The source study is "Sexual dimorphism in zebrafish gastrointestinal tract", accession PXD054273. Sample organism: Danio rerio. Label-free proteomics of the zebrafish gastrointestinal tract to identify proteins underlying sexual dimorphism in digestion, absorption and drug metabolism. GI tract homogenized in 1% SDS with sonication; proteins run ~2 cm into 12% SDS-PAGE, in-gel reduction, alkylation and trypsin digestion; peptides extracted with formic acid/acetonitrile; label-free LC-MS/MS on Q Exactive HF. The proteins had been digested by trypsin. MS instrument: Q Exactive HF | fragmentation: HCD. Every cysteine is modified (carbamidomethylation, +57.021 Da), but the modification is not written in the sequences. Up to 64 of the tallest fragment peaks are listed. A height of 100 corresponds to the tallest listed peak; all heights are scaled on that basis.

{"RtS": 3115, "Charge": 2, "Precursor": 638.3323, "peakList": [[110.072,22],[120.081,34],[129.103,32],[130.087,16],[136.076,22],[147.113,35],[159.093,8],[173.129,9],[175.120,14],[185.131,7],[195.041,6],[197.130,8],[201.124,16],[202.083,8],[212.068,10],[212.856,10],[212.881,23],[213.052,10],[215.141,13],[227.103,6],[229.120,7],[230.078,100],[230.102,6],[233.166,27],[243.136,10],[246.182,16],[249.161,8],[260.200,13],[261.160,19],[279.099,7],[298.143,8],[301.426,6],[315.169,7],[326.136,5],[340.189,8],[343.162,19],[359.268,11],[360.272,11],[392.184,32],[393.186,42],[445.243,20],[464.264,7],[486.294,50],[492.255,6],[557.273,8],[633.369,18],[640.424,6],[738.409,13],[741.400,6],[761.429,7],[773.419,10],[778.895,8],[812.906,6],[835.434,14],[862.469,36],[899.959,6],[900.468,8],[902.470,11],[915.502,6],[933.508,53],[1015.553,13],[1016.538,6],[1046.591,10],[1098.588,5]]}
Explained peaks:
147.113,y1+
260.200,y2+
486.294,y4+
862.469,y7+
933.508,y8+
1046.591,y9+
230.078,b2+
343.162,b3+
129.103,y1-H2O+
130.087,y1-NH3+
915.502,y8-H2O+
212.068,b2-H2O+
213.052,b2-NH3+
326.136,b3-NH3+
202.083,a2+
315.169,a3+
185.131,internal-IA
215.141,internal-EI-CO
227.103,internal-PE
243.136,internal-EI
340.189,internal-PEI
120.081,imm F
Peptide candidates:
* DNIATQFPEIK (0.99)
Modifications: none
Mass error: -0.5 ppm
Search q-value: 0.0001
Observed mass: 1274.650 Da
Order not shown by the fragments: D1-N2, T5-F7, P8-E9